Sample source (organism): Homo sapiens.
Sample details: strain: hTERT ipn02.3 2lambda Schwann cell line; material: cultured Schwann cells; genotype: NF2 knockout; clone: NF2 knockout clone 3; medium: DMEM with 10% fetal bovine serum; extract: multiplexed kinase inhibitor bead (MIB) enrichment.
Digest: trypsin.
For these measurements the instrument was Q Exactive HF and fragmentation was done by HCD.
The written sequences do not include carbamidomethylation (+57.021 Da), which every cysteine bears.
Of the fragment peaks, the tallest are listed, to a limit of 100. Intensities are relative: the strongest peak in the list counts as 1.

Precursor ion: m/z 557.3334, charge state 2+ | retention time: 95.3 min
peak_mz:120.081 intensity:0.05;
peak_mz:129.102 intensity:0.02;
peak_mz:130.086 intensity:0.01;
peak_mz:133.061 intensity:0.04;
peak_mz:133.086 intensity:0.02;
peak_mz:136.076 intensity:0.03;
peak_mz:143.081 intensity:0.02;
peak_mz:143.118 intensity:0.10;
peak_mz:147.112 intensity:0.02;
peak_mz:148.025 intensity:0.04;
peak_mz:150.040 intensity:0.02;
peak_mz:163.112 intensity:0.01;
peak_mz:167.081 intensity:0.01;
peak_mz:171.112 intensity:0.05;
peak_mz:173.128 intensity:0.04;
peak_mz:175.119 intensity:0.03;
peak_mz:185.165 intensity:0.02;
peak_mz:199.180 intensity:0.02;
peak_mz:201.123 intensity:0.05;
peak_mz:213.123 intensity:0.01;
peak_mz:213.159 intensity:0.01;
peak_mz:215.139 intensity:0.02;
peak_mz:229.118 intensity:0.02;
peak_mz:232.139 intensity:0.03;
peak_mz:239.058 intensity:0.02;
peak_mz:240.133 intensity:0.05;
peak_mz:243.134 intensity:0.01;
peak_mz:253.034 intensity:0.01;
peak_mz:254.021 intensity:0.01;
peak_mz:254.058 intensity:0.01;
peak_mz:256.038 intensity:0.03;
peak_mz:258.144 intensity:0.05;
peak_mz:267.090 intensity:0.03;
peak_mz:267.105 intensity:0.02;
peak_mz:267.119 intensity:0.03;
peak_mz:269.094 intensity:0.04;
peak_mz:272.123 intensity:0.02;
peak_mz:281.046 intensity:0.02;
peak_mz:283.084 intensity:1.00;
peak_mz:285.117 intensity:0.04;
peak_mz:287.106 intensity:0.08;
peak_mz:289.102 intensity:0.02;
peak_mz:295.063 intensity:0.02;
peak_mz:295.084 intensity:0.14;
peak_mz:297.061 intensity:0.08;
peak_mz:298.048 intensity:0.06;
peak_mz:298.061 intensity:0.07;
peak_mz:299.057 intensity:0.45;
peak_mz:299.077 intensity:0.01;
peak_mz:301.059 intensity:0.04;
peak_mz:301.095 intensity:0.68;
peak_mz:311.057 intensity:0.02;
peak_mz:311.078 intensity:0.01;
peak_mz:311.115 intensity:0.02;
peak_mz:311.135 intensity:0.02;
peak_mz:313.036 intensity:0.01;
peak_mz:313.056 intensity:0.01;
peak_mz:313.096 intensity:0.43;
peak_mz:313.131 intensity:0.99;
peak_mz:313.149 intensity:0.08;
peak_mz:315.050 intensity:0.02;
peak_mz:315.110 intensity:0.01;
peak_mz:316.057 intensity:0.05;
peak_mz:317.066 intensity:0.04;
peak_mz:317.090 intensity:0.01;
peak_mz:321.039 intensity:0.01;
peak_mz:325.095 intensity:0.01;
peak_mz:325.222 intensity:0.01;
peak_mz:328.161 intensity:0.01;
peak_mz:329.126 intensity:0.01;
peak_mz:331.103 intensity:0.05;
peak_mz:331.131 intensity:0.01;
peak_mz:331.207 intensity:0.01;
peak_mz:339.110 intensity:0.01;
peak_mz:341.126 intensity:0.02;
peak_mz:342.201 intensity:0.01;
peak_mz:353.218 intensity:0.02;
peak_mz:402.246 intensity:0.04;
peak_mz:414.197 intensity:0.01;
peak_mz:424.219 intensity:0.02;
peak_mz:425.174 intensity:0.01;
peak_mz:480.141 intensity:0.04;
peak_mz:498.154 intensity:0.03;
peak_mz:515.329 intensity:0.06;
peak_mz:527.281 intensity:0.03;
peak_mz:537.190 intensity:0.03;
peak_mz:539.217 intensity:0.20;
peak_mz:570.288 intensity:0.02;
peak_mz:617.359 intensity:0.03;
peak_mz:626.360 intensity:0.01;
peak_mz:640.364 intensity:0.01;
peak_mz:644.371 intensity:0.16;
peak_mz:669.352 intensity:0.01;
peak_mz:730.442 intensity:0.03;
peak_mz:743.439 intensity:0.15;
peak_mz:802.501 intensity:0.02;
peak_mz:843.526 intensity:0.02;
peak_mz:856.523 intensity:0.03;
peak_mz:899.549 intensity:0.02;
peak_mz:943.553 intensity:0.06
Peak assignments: y1 +R 175.119; y2 +G 232.139; y3 +V 331.207; y4 +A 402.246; y5 +L 515.329; y6 +E 644.371; y7 +V 743.439; y8 +L 856.523; y9 +S 943.553; b2 +GL 171.112; b3 +S 258.144; y6-H2O 626.360; b3-H2O 240.133; b4-H2O 353.218; a2 143.118
Possible sequences:
  GLSLVELAVGR (good)
Modified residues: none
Formula: C49H88N14O15
Calculated monoisotopic mass: 1112.6554 Da
Mass error: -2.8 ppm
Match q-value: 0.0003
Protein: Dual specificity mitogen-activated protein kinase kinase 2 (MAP2K2, P36507)
Taxon: Homo sapiens
Peptide ends: one end was not made by the enzyme